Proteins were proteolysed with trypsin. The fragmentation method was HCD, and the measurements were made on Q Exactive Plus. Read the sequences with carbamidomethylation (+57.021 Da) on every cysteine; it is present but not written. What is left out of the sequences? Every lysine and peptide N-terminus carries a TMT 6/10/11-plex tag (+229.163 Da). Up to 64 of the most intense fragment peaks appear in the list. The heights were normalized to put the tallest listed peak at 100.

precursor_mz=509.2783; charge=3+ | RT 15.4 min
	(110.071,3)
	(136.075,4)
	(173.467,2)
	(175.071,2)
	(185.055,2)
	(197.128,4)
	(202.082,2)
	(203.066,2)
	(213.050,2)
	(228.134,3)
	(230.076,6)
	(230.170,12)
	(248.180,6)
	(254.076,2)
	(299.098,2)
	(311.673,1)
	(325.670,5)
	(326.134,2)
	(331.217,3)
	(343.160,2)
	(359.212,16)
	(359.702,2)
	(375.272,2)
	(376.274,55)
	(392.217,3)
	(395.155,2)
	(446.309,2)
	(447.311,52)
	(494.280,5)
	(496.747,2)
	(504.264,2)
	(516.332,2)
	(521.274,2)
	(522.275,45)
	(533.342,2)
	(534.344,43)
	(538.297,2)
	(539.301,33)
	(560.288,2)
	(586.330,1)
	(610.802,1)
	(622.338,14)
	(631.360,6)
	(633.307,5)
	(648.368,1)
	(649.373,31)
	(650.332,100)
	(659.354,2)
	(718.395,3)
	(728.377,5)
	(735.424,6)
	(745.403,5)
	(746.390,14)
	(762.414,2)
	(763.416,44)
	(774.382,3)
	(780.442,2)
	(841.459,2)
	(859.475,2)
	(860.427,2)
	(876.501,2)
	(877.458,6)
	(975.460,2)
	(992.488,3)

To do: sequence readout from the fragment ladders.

Taking the precursor at m/z 509.2783 with its charge of 3+, we get a neutral mass of 1524.813 Da.

y ladder, read from the C-terminal end, beginning with water plus a proton (19.018):
y1 376.274: +357.256 = K(+229.16)
y2 447.311: +71.037 = A
y3 534.344: +87.033 = S
y4 649.373: +115.029 = D
y6 876.501: +227.128 = a gap, perhaps A + R, or L/I + N, or Q + V
Taking the last y ion from MH+ leaves 649.32 = a gap (residues unknown)

From the N-terminus, the b series, with one proton (1.007) as its origin:
b1 359.212: +358.205 = E with the terminal +229.16
b2 522.275: +163.063 = Y
b3 650.332: +128.057 = Q
b4 763.416: +113.084 = L/I
b5 877.458: +114.042 = N
b6 992.488: +115.030 = D
Final b -> MH+ less water: 515.32 = a gap (residues unknown)

The assignment is EYQLNDSAK, and calculation gives its mass as 1524.819 Da. The mass differences alone cannot distinguish L from I.

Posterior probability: 0.99
Explained peaks: 136.08: immonium Y | 175.07: int DS-CO | 185.06: int DS-H2O | 202.08: int ND-CO | 203.07: int DS | 228.13: int LN | 230.08: int ND | 230.17: tag ion | 331.22: a1+ | 343.16: int LND | 359.21: b1+ | 376.27: y1+ | 447.31: y2+ | 494.28: a2+ | 504.26: b2-H2O+ | 516.33: y3-H2O+ | 522.28: b2+ | 534.34: y3+ | 622.34: a3+ | 631.36: y4-H2O+ | 633.31: b3-NH3+ | 649.37: y4+ | 650.33: b3+ | 735.42: a4+ | 745.40: b4-H2O+ | 746.39: b4-NH3+ | 763.42: b4+ | 859.48: y6-NH3+ | 860.43: b5-NH3+ | 876.50: y6+ | 877.46: b5+ | 975.46: b6-NH3+ | 992.49: b6+